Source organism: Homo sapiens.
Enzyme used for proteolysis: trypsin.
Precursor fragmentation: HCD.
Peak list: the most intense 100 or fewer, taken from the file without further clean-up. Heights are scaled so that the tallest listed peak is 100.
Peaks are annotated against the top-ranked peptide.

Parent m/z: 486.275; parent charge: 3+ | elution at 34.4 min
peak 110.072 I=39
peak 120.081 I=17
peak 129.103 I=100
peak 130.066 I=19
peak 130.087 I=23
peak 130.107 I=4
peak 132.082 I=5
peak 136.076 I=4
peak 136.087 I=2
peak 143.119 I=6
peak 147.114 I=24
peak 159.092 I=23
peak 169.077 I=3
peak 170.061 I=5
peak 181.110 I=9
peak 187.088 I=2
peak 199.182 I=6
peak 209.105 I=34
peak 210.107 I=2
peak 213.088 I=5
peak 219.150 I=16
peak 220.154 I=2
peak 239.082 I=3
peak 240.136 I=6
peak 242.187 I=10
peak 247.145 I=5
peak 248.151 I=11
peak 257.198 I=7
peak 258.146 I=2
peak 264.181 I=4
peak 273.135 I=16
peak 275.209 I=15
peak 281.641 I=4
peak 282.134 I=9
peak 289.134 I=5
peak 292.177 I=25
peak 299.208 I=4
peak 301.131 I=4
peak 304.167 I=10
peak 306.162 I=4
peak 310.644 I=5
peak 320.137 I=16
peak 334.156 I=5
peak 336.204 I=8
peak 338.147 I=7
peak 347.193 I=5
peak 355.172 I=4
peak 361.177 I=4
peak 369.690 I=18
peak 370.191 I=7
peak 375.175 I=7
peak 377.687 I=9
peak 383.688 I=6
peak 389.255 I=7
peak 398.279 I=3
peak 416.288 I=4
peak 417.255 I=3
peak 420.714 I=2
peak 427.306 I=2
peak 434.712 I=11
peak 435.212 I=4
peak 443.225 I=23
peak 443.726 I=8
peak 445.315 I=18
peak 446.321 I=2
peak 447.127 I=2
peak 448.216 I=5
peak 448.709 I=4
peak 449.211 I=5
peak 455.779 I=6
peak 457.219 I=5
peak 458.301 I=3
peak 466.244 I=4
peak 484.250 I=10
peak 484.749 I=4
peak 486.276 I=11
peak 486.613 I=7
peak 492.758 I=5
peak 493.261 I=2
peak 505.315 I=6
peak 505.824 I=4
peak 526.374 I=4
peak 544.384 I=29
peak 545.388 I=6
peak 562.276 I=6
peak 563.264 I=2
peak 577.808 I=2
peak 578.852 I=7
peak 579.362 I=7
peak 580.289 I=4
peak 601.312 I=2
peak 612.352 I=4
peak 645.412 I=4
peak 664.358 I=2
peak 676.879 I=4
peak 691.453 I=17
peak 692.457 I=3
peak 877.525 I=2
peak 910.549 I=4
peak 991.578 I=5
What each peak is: {"110.072": "immonium H", "120.081": "immonium F", "129.103": "y(1)-H2O", "130.087": "y(1)-NH3", "130.107": "y(1)-H2O 13C", "147.114": "y(1)", "159.092": "immonium W", "181.110": "a(2)", "209.105": "b(2)", "210.107": "b(2) 13C", "219.150": "int FV-CO", "220.154": "int FV-CO 13C", "240.136": "int EK-H2O", "242.187": "int LK", "247.145": "int FV", "257.198": "y(2)-H2O", "258.146": "int EK", "264.181": "y(5)-NH3++", "273.135": "int NW-CO", "275.209": "y(2)", "281.641": "b(5)-H2O++", "282.134": "b(5)-NH3++", "299.208": "int GLK", "301.131": "int NW", "304.167": "int FVG", "306.162": "int WF-CO", "320.137": "b(3)-H2O", "334.156": "int WF", "338.147": "b(3)", "375.175": "b(6)-NH3++", "383.688": "b(6)++", "398.279": "int VGLK", "417.255": "int FVGL", "427.306": "y(4)-H2O", "443.225": "int AEKN", "445.315": "y(4)", "446.321": "y(4) 13C", "448.216": "b(7)-H2O++", "448.709": "b(7)-NH3++", "457.219": "b(7)++", "466.244": "b(4)", "486.276": "prec+++", "486.613": "prec+++ 13C", "544.384": "y(5)", "545.388": "y(5) 13C", "562.276": "b(5)-H2O", "563.264": "b(5)-NH3", "580.289": "b(5)", "691.453": "y(6)", "692.457": "y(6) 13C", "991.578": "y(8)"}
Candidate sequences: {"HAEKNWFVGLKK": "99%"}
Mods: none; Chemical formula: C69H105N19O16; Calculated mass: 1455.7987 Da; Bonds covered: 9 of 11; From protein: Fibroblast growth factor 1 (FGF1, P05230); Organism: Homo sapiens; Precursor neutral mass: 1455.803 Da; Order not shown by the fragments: H1-A2, G9-L10